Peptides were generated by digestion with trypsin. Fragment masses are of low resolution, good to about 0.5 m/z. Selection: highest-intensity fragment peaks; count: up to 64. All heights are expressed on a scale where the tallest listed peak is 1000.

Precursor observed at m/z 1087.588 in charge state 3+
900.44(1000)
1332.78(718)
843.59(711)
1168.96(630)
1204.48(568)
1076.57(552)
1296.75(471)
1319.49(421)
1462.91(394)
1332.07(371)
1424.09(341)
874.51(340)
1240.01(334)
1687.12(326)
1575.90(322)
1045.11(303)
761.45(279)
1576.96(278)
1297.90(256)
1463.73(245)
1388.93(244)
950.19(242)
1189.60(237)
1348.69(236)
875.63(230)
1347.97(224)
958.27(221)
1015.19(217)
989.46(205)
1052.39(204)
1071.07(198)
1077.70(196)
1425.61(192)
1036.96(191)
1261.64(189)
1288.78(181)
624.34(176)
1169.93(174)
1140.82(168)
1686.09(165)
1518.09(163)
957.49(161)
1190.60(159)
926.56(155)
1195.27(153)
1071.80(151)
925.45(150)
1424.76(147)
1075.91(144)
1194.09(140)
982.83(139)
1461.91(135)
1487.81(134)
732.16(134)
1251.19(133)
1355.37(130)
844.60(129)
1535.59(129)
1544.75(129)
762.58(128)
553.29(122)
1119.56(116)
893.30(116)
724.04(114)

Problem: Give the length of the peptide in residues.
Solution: A total of 32 residues.

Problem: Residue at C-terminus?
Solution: Arginine, i.e. R.

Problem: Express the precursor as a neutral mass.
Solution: 3259.742 Da, where the mass equals 3 times (m/z − 1.00728).

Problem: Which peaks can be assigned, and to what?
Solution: 553.29 -> y4 | 624.34 -> y5 +A | 761.45 -> y6 +H | 874.51 -> y7 +L | 989.46 -> y8 +D | 1076.57 -> y9 +S | 1189.60 -> y10 +L | 843.59 -> y16++ | 900.44 -> y17++ +L | 1015.19 -> y19++ +DD | 1071.80 -> y20++ +L | 1168.96 -> y22++ +GH | 1204.48 -> y23++ +A | 1240.01 -> y24++ +A | 1296.75 -> y25++ +N | 1332.07 -> y26++ +A | 1388.93 -> y27++ +L | 1424.09 -> y28++ +A | 1045.11 -> y31+++ +VAD | 925.45 -> b10 | 1119.56 -> b12 +GH | 1575.90 -> b16 | 1194.09 -> b25++ | 1319.49 -> b27++ +LH | 1195.27 -> y23-H2O++ | 957.49 -> y18++ or b20++ | 762.58 -> y6 iso1 | 875.63 -> y7 iso1 | 1077.70 -> y9 iso1 | 1190.60 -> y10 iso1 | 1576.96 -> b16 iso1

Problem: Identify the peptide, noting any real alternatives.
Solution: KVADALANAAGHLDDLPGALSALSDLHAHKLR
How sure: 99%
Next best: none in contention

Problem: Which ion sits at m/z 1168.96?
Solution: Peak at m/z 1168.96, assigned y22++: the last 22 residues (GHLDDLPGALSALSDLHAHKLR), charge 2+.

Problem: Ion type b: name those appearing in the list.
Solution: b10, b12, b16, b25 and b27.

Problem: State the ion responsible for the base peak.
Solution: Peak at m/z 900.44, assigned y17++: the last 17 residues (LPGALSALSDLHAHKLR), charge 2+.

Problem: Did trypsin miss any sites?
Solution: Cleavage did not occur after K1 and K30; the total is 2.